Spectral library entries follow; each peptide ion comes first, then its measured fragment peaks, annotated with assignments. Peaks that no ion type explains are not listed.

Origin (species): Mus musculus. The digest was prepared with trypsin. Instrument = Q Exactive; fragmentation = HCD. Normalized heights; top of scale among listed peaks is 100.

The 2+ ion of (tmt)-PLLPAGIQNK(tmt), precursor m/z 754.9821
```text
1. 169.097 : 2.55 "int. PA"
2. 226.119 : 3.34 "int. PAG"
3. 230.170 : 100.00 "whole tag"
4. 376.276 : 19.92 "y1"
5. 412.312 : 25.91 "a2"
6. 440.307 : 68.12 "b2"
7. 490.319 : 10.50 "y2"
8. 525.396 : 19.56 "a3"
9. 553.391 : 46.28 "b3"
10. 601.350 : 3.11 "y3-NH3"
11. 618.377 : 15.45 "y3"
12. 721.482 : 3.01 "b5"
13. 731.461 : 2.46 "y4"
14. 778.503 : 3.03 "b6"
15. 788.482 : 11.11 "y5"
16. 859.519 : 6.42 "y6"
17. 891.586 : 2.60 "b7"
18. 939.544 : 6.62 "y7-NH3"
19. 956.572 : 68.06 "y7"
20. 1019.645 : 2.45 "b8"
21. 1069.656 : 8.38 "y8"
```
Certainty: 99%

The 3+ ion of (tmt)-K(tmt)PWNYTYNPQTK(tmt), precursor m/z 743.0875
```text
1. 136.076 : 30.01 "imm(Y)"
2. 159.092 : 6.82 "imm(W)"
3. 212.103 : 5.66 "int. NP"
4. 226.119 : 12.41 "int. PQ"
5. 230.170 : 100.00 "whole tag"
6. 284.139 : 6.96 "int. PW"
7. 294.218 : 10.68 "b1++"
8. 351.721 : 12.10 "y4++"
9. 376.276 : 49.51 "y1"
10. 398.182 : 7.52 "int. PWN"
11. 435.784 : 7.37 "b3++"
12. 477.324 : 60.92 "y2"
13. 492.805 : 63.65 "b4++"
14. 559.433 : 12.66 "a1"
15. 574.337 : 43.38 "b5++"
16. 587.428 : 55.37 "b1"
17. 588.355 : 10.97 "y3-NH3"
18. 605.382 : 19.35 "y3"
19. 615.856 : 28.18 "b6-H2O++"
20. 624.861 : 51.30 "b6++"
21. 684.425 : 5.88 "y4-H2O"
22. 697.388 : 8.21 "b7-H2O++"
23. 702.435 : 97.85 "y4"
24. 706.393 : 14.15 "b7++"
25. 737.412 : 6.46 "parent-NH3+++"
26. 763.414 : 23.93 "b8++"
27. 816.478 : 25.11 "y5"
28. 979.540 : 13.32 "y6"
29. 984.604 : 10.12 "b4"
30. 1248.714 : 6.25 "b6"
```
Certainty: 99%

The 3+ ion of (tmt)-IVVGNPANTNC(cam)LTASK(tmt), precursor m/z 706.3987
```text
1. 133.043 : 6.06 "imm(C(cam))"
2. 141.102 : 4.08 "int. PA-CO"
3. 169.097 : 4.73 "int. PA"
4. 172.072 : 4.64 "int. GN"
5. 216.098 : 11.88 "int. NT"
6. 230.170 : 49.56 "whole tag"
7. 275.081 : 4.96 "int. NC(cam)"
8. 283.140 : 11.44 "int. NPA"
9. 315.259 : 7.25 "a1"
10. 330.141 : 3.14 "int. NTN"
11. 343.254 : 21.94 "b1"
12. 376.129 : 3.34 "int. TNC(cam)"
13. 376.276 : 24.84 "y1"
14. 442.323 : 25.68 "b2"
15. 463.308 : 52.78 "y2"
16. 534.345 : 36.57 "y3"
17. 541.391 : 25.27 "b3"
18. 598.412 : 21.15 "b4"
19. 617.382 : 3.46 "y4-H2O"
20. 635.393 : 55.71 "y4"
21. 684.461 : 14.20 "a5"
22. 712.455 : 100.00 "b5"
23. 748.477 : 16.77 "y5"
24. 809.509 : 5.67 "b6"
25. 852.551 : 4.53 "a7"
26. 863.519 : 3.61 "b7-NH3"
27. 880.545 : 20.32 "b7"
28. 908.507 : 9.63 "y6"
29. 994.589 : 12.16 "b8"
30. 1022.551 : 3.16 "y7"
```
Certainty: 99%

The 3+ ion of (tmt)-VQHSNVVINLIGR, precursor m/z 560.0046
```text
1. 110.072 : 100.00 "imm(H)"
2. 112.087 : 4.87 "imm(R-NH3)"
3. 158.093 : 9.66 "y1-NH3"
4. 175.119 : 18.86 "y1"
5. 200.139 : 6.70 "int. IN-CO"
6. 202.082 : 12.78 "int. SN"
7. 215.114 : 7.40 "y2-NH3"
8. 228.134 : 24.24 "int. IN"
9. 230.170 : 40.26 "whole tag"
10. 232.141 : 7.61 "y2"
11. 297.682 : 27.98 "b3++"
12. 301.243 : 5.18 "a1"
13. 327.202 : 17.88 "int. VIN"
14. 328.197 : 7.28 "y3-NH3"
15. 329.238 : 19.89 "b1"
16. 332.192 : 27.47 "b4-H2O++"
17. 341.198 : 31.25 "b4++"
18. 341.218 : 12.74 "int. INL"
19. 345.225 : 7.78 "y3"
20. 389.214 : 39.99 "b5-H2O++"
21. 389.705 : 5.17 "b5-NH3++"
22. 398.219 : 60.45 "b5++"
23. 429.302 : 4.66 "a2"
24. 438.748 : 6.24 "b6-H2O++"
25. 440.287 : 6.20 "int. VINL"
26. 447.754 : 18.88 "b6++"
27. 457.297 : 80.91 "b2"
28. 497.287 : 5.66 "b7++"
29. 555.325 : 7.48 "y5-NH3"
30. 566.361 : 9.47 "a3"
31. 572.351 : 25.42 "y5"
32. 594.356 : 17.30 "b3"
33. 681.388 : 4.55 "b4"
34. 685.436 : 50.20 "y6"
35. 784.504 : 30.54 "y7"
36. 795.431 : 5.80 "b5"
37. 883.574 : 11.82 "y8"
38. 997.617 : 9.47 "y9"
39. 1084.647 : 3.93 "y10"
```
Certainty: 99%

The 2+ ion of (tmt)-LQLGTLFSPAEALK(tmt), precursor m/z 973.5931
```text
1. 101.072 : 2.16 "imm(Q)"
2. 120.081 : 12.27 "imm(F)"
3. 169.097 : 4.92 "int. PA"
4. 185.092 : 3.01 "int. SP"
5. 230.170 : 100.00 "whole tag"
6. 242.150 : 2.69 "int. QL"
7. 298.140 : 5.86 "int. PAE"
8. 315.259 : 20.18 "a1"
9. 343.254 : 37.49 "b1"
10. 369.176 : 10.45 "int. PAEA"
11. 376.276 : 41.91 "y1"
12. 443.318 : 7.40 "a2"
13. 471.313 : 46.25 "b2"
14. 489.359 : 13.20 "y2"
15. 556.402 : 8.09 "a3"
16. 560.397 : 16.37 "y3"
17. 584.397 : 13.31 "b3"
18. 641.418 : 14.57 "b4"
19. 689.440 : 5.92 "y4"
20. 714.470 : 3.36 "a5"
21. 724.455 : 5.67 "b5-H2O"
22. 742.467 : 27.89 "b5"
23. 837.538 : 2.85 "b6-H2O"
24. 855.550 : 17.20 "b6"
25. 857.530 : 23.19 "y6"
26. 944.563 : 11.78 "y7"
27. 1002.617 : 13.28 "b7"
28. 1061.655 : 2.18 "a8"
29. 1089.651 : 11.07 "b8"
30. 1091.630 : 9.93 "y8"
31. 1204.713 : 5.44 "y9"
32. 1362.782 : 5.83 "y11"
33. 1570.904 : 2.26 "b13"
```
Certainty: 99%